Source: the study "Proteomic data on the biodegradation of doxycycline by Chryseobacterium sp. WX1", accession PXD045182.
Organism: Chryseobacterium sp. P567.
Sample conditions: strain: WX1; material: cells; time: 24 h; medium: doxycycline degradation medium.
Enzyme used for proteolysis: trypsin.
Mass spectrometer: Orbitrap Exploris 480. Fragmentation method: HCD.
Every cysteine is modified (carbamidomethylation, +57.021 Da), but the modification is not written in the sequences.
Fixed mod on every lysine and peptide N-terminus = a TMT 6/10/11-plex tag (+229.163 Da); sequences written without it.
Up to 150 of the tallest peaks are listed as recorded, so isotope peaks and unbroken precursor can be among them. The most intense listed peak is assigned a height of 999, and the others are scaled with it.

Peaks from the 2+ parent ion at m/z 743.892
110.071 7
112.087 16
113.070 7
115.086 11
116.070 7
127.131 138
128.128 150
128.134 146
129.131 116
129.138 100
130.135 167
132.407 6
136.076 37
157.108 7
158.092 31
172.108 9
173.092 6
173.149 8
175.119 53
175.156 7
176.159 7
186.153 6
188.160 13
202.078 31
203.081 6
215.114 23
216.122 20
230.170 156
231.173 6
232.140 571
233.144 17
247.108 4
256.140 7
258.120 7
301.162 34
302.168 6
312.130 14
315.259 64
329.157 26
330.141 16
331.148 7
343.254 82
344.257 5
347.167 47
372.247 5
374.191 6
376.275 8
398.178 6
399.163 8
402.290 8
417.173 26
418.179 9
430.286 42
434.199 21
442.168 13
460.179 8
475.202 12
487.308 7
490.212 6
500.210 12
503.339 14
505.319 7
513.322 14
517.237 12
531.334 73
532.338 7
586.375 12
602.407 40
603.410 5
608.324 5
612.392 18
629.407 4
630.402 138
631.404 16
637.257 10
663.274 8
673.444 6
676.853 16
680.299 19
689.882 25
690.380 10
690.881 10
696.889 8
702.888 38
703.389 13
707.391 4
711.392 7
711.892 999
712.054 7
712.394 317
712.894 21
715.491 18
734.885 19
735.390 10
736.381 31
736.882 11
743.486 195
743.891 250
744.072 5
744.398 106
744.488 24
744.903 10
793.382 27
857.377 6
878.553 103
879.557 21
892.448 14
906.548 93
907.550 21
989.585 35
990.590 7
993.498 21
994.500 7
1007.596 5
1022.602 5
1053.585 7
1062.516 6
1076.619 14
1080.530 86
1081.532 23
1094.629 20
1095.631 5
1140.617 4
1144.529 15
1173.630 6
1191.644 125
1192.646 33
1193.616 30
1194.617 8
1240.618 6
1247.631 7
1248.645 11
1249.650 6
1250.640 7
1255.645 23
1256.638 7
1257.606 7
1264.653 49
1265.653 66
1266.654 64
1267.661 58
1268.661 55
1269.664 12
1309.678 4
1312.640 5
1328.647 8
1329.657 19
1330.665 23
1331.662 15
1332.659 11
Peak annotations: {"175.119": "y1 +R", "232.140": "y2 +G", "347.167": "y3 +N(+0.98)", "434.199": "y4 +S", "857.377": "y7 +LYM(+15.99)", "1144.529": "y10 +STV", "343.254": "b1 +L", "430.286": "b2 +S", "531.334": "b3 +T", "630.402": "b4 +V", "906.548": "b6 +LY", "1053.585": "b7 +M(+15.99)", "1140.617": "b8 +S", "1255.645": "b9 +N(+0.98)", "157.108": "y1-H2O", "158.092": "y1-NH3", "215.114": "y2-NH3", "329.157": "y3-H2O", "330.141": "y3-NH3", "417.173": "y4-NH3", "517.237": "y5-CH4SO", "680.299": "y6-CH4SO", "793.382": "y7-CH4SO", "892.448": "y8-CH4SO", "993.498": "y9-CH4SO", "1080.530": "y10-CH4SO", "513.322": "b3-H2O", "612.392": "b4-H2O", "989.585": "b7-CH4SO", "1076.619": "b8-CH4SO", "1191.644": "b9-CH4SO", "315.259": "a1", "402.290": "a2", "503.339": "a3", "602.407": "a4", "878.553": "a6", "711.892": "parent-CH4SO++", "734.885": "parent-H2O++", "743.891": "parent++", "112.087": "R-NH3 immonium", "136.076": "Y immonium", "230.170": "tag ion", "127.131": "reporter", "128.128": "reporter", "128.134": "reporter", "129.131": "reporter", "129.138": "reporter", "130.135": "reporter", "231.173": "tag ion isotope", "233.144": "y2 isotope", "344.257": "b1 isotope", "418.179": "y4-NH3 isotope", "532.338": "b3 isotope", "603.410": "a4 isotope", "631.404": "b4 isotope", "712.394": "parent-CH4SO++ isotope", "712.894": "parent-CH4SO++ 2nd isotope", "735.390": "parent-H2O++ isotope", "744.398": "parent++ isotope", "744.903": "parent++ 2nd isotope", "879.557": "a6 isotope", "907.550": "b6 isotope", "990.590": "b7-CH4SO isotope", "994.500": "y9-CH4SO isotope", "1081.532": "y10-CH4SO isotope", "1192.646": "b9-CH4SO isotope", "1256.638": "b9 isotope"}
Possible identities: {"LSTVLYM(+15.99)SN(+0.98)GR": 0.99}
PTMs: oxidation on M7 and deamidation on N9
Chemical formula: C61[13C]4H108N15[15N]O21S
Bond coverage: 9 of 10